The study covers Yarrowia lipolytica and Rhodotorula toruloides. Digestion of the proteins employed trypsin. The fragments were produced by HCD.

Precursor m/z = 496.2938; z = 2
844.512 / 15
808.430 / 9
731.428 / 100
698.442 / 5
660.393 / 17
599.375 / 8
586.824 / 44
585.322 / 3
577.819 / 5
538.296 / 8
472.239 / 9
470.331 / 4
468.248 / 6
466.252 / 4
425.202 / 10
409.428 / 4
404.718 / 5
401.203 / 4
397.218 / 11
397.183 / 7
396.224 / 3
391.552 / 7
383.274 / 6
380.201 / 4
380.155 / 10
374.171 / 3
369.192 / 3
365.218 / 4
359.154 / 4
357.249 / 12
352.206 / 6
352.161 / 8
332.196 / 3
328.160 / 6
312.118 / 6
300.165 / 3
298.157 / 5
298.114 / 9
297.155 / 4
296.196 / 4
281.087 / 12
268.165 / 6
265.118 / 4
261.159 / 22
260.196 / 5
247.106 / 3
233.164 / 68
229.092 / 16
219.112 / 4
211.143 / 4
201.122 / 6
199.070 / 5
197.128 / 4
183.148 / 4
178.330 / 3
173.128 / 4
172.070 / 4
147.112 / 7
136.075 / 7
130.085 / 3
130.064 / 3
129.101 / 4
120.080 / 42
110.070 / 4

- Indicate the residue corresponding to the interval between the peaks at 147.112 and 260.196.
  Gap 113.084: leucine or isoleucine (L/I), residue mass 113.084.

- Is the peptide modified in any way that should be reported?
  The answer is no.

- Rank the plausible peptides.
  FLASEALIK (high, 90%) or FIASEALIK (very low, 5%)

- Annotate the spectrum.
  - 120.08: imm. F
- 129.10: y1-H2O
- 130.09: y1-NH3
- 147.11: y1
- 233.16: a2
- 260.20: y2
- 261.16: b2
- 332.20: b3
- 359.15: internal ASEA
- 401.20: internal LASE
- 660.39: y6
- 731.43: y7
- 844.51: y8

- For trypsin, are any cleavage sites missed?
  Zero missed sites.

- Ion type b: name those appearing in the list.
  b2 and b3.

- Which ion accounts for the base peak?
  mz=731.428; ion=y7; description=the last 7 residues (ASEALIK), charge 1+

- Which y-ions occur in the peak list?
  y1, y2, y6, y7 and y8.